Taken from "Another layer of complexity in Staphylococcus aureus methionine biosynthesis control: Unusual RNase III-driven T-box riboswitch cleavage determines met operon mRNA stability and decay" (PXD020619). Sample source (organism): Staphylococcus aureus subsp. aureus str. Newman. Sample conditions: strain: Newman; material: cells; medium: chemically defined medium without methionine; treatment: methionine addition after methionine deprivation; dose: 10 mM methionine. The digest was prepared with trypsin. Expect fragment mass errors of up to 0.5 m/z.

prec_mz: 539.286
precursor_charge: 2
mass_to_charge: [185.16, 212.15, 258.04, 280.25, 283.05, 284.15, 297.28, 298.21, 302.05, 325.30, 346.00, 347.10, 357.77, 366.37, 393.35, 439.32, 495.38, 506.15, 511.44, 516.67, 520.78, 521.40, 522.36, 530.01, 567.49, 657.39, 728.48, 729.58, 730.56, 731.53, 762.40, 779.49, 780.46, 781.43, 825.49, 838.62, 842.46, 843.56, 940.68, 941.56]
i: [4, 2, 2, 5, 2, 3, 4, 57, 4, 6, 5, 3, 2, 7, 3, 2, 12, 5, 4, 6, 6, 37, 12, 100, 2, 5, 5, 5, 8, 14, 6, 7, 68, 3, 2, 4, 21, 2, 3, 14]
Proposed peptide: K(+8.01)VNADEDLR(+10.01), 0.99
Calculated monoisotopic mass: 1076.5581 Da
Explained intensity: 64%
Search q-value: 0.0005
Neutral mass: 1076.557 Da
Residues the ladder does not order: D5-D7
Peak labels: 530.01 [parent-18^2], 780.46 [b(7)], 298.21 [y(2)], 842.46 [y(7)], 941.56 [y(8)], 762.40 [b(7)-18], 280.25 [y(2)-18], 728.48 [y(6)], 657.39 [y(5)], 185.16 [y(1)], 781.43 [b(7)+i], 393.35 [a(4)], 843.56 [y(7)+i], 825.49 [y(7)-17]